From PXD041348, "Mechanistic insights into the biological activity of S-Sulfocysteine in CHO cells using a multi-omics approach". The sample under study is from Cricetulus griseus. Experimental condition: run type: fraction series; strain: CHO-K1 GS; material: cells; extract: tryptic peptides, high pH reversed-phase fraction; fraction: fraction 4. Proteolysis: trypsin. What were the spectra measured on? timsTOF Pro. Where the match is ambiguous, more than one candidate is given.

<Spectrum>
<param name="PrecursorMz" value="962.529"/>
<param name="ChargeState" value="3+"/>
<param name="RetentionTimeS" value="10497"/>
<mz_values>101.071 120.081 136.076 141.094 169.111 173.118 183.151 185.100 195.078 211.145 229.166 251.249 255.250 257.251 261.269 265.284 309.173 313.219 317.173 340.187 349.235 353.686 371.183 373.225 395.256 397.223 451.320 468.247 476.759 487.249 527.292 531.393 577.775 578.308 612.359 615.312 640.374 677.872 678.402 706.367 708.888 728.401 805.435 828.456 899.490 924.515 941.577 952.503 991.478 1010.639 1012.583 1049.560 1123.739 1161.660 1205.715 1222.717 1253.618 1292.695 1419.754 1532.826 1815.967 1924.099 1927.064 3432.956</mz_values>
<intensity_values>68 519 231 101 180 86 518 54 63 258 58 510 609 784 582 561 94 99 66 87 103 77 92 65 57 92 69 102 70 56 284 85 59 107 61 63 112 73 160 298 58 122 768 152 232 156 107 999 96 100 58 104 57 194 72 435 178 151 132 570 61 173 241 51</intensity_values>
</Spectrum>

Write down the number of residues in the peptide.
Peptide length = 24 residues.

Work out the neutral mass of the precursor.
2884.565 Da, found by subtracting 1.00728 from the m/z and multiplying the difference by 3.

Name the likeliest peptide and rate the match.
[TMTpro]-DSAQVFPLEQLMPLLATSLPPASR
Reliability: 0.99
Other contenders: none found

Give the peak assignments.
- 101.07: immonium Q
- 120.08: immonium F
- 340.19: internal PLE
- 468.25: internal PLEQ
- 527.29: y5+
- 578.31: b3+
- 640.37: y6+
- 706.37: b4+
- 805.44: b5+
- 828.46: y8+
- 899.49: y9+
- 952.50: b6+
- 1012.58: y10+
- 1049.56: b7+
- 1222.72: y12+
- 1419.75: b10+
- 1532.83: b11+

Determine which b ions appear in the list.
b3, b4, b5, b6, b7, b10 and b11.

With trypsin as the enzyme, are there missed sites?
No.

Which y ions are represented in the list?
y5, y6, y8, y9, y10 and y12.